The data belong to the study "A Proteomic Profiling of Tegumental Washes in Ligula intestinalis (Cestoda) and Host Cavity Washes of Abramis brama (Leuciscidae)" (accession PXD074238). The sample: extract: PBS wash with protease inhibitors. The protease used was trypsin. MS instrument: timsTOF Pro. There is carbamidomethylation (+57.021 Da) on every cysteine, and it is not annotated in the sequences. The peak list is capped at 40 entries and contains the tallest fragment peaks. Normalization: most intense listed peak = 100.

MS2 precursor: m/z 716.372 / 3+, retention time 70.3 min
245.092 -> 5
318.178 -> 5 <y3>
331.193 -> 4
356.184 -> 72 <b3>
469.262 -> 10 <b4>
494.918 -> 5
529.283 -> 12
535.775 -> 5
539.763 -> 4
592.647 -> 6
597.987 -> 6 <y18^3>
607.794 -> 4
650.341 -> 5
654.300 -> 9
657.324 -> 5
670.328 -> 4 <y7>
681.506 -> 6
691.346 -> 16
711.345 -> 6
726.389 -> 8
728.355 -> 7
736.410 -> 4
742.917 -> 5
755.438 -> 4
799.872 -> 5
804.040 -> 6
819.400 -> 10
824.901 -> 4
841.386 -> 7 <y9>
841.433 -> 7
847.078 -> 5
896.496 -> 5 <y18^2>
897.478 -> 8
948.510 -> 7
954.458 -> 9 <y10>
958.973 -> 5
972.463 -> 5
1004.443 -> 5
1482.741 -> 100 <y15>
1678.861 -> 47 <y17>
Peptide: [Formyl]-DVILPVPAFNVINGGSHAGNK (prob. 35%); or something else (prob. 65%)